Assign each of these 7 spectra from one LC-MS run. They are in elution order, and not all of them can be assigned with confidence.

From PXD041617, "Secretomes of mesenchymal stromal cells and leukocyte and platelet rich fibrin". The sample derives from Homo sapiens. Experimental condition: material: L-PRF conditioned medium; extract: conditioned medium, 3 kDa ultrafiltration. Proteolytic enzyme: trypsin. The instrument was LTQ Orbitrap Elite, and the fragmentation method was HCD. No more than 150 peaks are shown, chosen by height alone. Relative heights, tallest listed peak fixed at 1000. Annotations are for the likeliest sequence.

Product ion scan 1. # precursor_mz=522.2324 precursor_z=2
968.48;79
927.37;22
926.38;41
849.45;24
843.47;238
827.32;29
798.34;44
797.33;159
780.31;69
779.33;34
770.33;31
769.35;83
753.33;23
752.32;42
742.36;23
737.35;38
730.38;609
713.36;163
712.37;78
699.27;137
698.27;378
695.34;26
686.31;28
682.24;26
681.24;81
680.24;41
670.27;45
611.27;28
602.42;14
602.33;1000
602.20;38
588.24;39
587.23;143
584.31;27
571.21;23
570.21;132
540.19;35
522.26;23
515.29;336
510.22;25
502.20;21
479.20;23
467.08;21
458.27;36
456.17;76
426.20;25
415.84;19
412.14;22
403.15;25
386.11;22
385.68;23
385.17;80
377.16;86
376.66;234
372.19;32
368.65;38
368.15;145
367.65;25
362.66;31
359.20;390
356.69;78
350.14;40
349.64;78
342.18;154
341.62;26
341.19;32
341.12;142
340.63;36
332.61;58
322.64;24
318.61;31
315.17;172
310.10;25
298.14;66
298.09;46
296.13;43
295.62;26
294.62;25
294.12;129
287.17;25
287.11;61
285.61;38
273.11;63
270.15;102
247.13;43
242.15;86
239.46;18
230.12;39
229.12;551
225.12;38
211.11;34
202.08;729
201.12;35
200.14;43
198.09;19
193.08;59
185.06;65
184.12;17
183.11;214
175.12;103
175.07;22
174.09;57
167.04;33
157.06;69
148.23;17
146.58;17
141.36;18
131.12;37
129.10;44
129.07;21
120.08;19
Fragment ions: 247.13: y2+ +EV, 296.13: b3+ +GTH, 456.17: b4+ +C[+57.0215], 570.21: b5+ +N, 285.61: b5++, 698.27: b6+ +Q, 349.64: b6++, 797.33: b7+ +V, 926.38: b8+ +E, 229.12: y2-H2O+, 680.24: b6-H2O+, 681.24: b6-NH3+, 340.63: b6-H2O++, 341.12: b6-NH3++, 779.33: b7-H2O+, 780.31: b7-NH3+, 670.27: a6+, 769.35: a7+, 342.18: int(NQV), 412.14: int(HC[+57.0215]N), 540.19: int(HC[+57.0215]NQ), 230.12: y2-H2O+ iso1, 341.62: b6-NH3++ iso1, 350.14: b6++ iso1, 571.21: b5+ iso1, 682.24: b6-NH3+ iso1, 699.27: b6+ iso1, 798.34: b7+ iso1
Sequence: GTHC[+57.0215]NQVEV
ID confidence: 98%
Other candidates: nothing close
PTMs: carbamidomethylation on C4; Matched intensity: 27%; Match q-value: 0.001; Protein: Platelet basic protein (PPBP, P02775); Specificity: one end was not made by the enzyme

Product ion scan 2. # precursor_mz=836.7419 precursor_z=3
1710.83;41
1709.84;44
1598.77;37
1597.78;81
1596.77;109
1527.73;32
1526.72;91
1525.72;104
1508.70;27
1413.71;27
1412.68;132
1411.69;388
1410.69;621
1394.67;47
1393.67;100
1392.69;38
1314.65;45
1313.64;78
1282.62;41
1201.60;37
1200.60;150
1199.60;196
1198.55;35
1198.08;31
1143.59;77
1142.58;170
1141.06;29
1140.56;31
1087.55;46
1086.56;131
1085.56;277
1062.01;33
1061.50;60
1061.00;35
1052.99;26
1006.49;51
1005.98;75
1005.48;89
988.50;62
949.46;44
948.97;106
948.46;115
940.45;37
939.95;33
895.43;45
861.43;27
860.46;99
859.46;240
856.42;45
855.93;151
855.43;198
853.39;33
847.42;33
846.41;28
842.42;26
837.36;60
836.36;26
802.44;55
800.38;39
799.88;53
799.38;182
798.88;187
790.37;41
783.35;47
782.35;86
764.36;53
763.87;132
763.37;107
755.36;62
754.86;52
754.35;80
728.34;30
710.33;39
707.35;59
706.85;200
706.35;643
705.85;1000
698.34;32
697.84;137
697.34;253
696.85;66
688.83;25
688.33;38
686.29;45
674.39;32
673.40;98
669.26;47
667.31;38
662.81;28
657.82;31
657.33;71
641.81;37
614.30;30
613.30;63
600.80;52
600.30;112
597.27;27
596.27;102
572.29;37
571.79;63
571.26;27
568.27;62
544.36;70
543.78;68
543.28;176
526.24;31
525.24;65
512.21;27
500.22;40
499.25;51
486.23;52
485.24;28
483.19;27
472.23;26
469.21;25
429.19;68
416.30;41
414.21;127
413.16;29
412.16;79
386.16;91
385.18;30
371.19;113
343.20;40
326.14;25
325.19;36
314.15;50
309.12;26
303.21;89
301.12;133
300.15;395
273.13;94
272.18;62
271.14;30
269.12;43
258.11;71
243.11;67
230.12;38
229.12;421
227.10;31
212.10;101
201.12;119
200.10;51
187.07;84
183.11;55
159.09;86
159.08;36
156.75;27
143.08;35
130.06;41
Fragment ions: nothing assigned
Sequence: unknown

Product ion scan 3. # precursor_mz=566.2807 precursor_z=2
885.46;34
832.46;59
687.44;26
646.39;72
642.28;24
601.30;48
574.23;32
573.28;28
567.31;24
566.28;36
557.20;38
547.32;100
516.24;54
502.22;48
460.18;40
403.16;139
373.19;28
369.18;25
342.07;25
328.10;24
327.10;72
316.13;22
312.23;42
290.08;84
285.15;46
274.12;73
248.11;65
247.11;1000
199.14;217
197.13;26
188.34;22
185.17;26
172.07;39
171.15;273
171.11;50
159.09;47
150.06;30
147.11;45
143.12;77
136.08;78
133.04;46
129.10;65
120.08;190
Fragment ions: 150.06: y1+ +M, 247.11: y2+ +P, 199.14: b2+ +VV, 312.23: b3+ +L, 601.30: b5+ +C[+57.0215]E, 642.28: y6-H2O+, 171.15: a2+, 566.28: p++, 143.12: int(LG-CO), 171.11: int(LG), 172.07: int(GN), 274.12: int(LC[+57.0215]), 285.15: int(LGN), 290.08: int(C[+57.0215]E), 373.19: int(VLC[+57.0215]), 403.16: int(LC[+57.0215]E), 460.18: int(C[+57.0215]ELG), 516.24: int(LC[+57.0215]EL), 133.04: imm C(cam), 248.11: y2+ iso1
Sequence: VVLC[+57.0215]ELGNPM
ID confidence: 99%
Other candidates: nothing close
PTMs: carbamidomethylation on C4; Matched intensity: 68%; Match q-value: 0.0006; Protein: Integrin alpha-IIb (ITGA2B, P08514); Specificity: one end was not made by the enzyme

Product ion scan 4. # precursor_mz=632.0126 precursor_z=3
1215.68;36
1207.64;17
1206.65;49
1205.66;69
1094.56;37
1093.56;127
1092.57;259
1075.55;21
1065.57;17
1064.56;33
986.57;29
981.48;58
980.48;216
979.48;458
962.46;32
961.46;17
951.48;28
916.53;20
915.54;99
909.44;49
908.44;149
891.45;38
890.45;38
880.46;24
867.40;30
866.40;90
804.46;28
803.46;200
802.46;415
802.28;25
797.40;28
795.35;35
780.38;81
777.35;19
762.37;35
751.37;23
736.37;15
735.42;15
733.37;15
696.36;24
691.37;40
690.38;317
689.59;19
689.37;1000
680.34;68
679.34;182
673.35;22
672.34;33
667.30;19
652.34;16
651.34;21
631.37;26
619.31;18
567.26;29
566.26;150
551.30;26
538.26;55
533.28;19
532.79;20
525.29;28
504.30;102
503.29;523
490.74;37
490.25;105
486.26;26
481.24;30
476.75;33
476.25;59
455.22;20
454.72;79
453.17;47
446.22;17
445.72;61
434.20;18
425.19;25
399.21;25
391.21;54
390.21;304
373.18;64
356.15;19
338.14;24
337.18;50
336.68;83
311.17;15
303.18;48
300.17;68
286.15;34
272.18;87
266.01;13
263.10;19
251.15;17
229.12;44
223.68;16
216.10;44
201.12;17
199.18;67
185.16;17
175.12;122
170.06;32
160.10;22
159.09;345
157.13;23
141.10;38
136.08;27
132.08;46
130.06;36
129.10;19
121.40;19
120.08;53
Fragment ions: 175.12: y1+ +R, 303.18: y2+ +Q, 390.21: y3+ +S, 503.29: y4+ +L, 689.37: y5+ +W, 802.46: y6+ +I, 915.54: y7+ +L, 986.57: y8+ +A, 1215.68: y10+ +TQ, 229.12: b2+ +ID, 566.26: b5+ +EAH, 679.34: b6+ +I, 780.38: b7+ +T, 908.44: b8+ +Q, 454.72: b8++, 979.48: b9+ +A, 490.25: b9++, 1092.57: b10+ +L, 1205.66: b11+ +I, 696.36: b12++ +W, 286.15: y2-NH3+, 373.18: y3-NH3+, 672.34: y5-NH3+, 336.68: y5-NH3++, 762.37: b7-H2O+, 445.72: b8-H2O++, 961.46: b9-H2O+, 962.46: b9-NH3+, 481.24: b9-H2O++, 1075.55: b10-NH3+, 201.12: a2+, 538.26: a5+, 651.34: a6+, 880.46: a8+, 951.48: a9+, 216.10: int(SQ), 251.15: int(HI), 272.18: int(IW-CO), 300.17: int(IW), 338.14: int(EAH), 453.17: int(DEAH), 159.09: imm W, 160.10: imm W iso1, 337.18: y5-NH3++ iso1, 446.22: b8-H2O++ iso1, 490.74: b9++ iso1, 504.30: y4+ iso1, 567.26: b5+ iso1, 652.34: a6+ iso1, 680.34: b6+ iso1, 690.38: y5+ iso1, 803.46: y6+ iso1, 909.44: b8+ iso1, 980.48: b9+ iso1, 981.48: b9+ iso2, 1093.56: b10+ iso1, 1094.56: b10+ iso2
Sequence: IDEAHITQALIWLSQR
ID confidence: 99%
Other candidates: nothing close
PTMs: none; Matched intensity: 82%; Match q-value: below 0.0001; Protein: Alpha-2-macroglobulin (A2M, P01023); Specificity: one end was not made by the enzyme

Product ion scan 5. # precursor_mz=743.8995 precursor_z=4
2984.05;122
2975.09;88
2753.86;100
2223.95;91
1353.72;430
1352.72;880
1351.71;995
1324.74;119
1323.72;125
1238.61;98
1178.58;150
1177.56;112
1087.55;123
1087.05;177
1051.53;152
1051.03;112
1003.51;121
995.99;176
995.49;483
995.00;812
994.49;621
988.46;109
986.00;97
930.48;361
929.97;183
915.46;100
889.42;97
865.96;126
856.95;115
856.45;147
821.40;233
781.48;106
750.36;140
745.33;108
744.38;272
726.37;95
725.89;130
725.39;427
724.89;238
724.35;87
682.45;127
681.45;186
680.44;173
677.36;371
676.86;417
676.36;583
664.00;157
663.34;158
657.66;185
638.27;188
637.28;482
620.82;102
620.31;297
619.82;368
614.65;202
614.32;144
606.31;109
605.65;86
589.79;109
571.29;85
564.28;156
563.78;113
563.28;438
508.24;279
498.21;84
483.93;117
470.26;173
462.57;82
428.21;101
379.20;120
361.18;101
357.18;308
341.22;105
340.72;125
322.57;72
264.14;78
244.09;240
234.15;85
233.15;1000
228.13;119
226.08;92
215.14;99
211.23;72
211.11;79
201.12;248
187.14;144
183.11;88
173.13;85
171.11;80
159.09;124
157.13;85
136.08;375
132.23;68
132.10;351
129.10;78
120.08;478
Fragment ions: 132.10: y1+ +L, 233.15: y2+ +T, 889.42: b8+, 563.28: b10++ +VH, 1238.61: b11+ +L, 619.82: b11++, 1351.71: b12+ +L, 676.36: b12++, 724.89: b13++ +P, 929.97: b17++, 994.49: b18++ +E, 663.34: b18+++, 1051.03: b19++ +L, 215.14: y2-H2O+, 856.45: b16-H2O++, 856.95: b16-NH3++, 1323.72: a12+, 173.13: int(VT-CO), 183.11: int(VT-H2O), 201.12: int(VT), 226.08: int(NE-H2O), 228.13: int(LN), 244.09: int(NE), 357.18: int(LNE), 379.20: int(PPPS), 470.26: int(LNEL), 508.24: int(PPPSE), 637.28: int(PPPSEE), 120.08: imm F, 234.15: y2+ iso1, 563.78: b10++ iso1, 564.28: b10++ iso2, 620.31: b11++ iso1, 676.86: b12++ iso1, 677.36: b12++ iso2, 995.00: b18++ iso1, 995.49: b18++ iso2, 995.99: b18++ iso3, 1051.53: b19++ iso1, 1352.72: b12+ iso1, 1353.72: b12+ iso2
Sequence: SGNTFRPEVHLLPPPSEELALNELVTL
ID confidence: 90%
Other candidates: nothing close
PTMs: none; Matched intensity: 63%; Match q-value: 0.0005; Specificity: one end was not made by the enzyme

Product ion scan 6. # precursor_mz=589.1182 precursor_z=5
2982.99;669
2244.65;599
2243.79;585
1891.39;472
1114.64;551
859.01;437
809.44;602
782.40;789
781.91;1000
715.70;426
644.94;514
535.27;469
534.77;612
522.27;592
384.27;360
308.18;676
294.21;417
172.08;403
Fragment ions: 809.44: y7+, 534.77: y9++ +C[+57.0215]V, 308.18: b2+ +[+57.0215]-LH, 522.27: b4+ +VD, 781.91: b13++, 535.27: y9++ iso1
Sequence: [+57.0215]-LHVDPENFRLLGNVLVC[+57.0215]VLAHHFGK
ID confidence: 20%
Other candidates: LH[+57.0215]VDPENFRLLGNVLVC[+57.0215]VLAHHFGK (15%); something else (65%)
Too few site-determining ions to place the modification firmly.

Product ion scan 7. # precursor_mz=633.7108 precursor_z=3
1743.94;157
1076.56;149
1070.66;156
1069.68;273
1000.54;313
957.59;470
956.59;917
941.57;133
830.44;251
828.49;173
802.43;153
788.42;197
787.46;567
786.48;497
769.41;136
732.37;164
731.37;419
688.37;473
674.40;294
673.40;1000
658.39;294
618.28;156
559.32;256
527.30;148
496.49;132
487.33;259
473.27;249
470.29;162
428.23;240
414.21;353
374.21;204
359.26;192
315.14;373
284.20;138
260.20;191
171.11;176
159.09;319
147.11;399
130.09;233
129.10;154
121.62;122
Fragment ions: 147.11: y1+ +K, 260.20: y2+ +I, 359.26: y3+ +V, 487.33: y4+ +Q, 673.40: y5+ +W, 786.48: y6+ +L, 956.59: y8+ +GL, 1069.68: y9+ +L, 618.28: b5+, 731.37: b6+ +L, 830.44: b7+ +V, 1000.54: b9+ +LG, 129.10: y1-H2O+, 130.09: y1-NH3+, 470.29: y4-NH3+, 171.11: int(LG), 284.20: int(LGL), 315.14: int(WQ), 374.21: int(PYL), 414.21: int(WQV), 428.23: int(LWQ), 473.27: int(PYLV), 527.30: int(LWQV), 159.09: imm W, 674.40: y5+ iso1, 732.37: b6+ iso1, 957.59: y8+ iso1
Sequence: [+43.0058]-EGKPYLVLGLLWQVIK
ID confidence: 80%
Other candidates: something else (20%)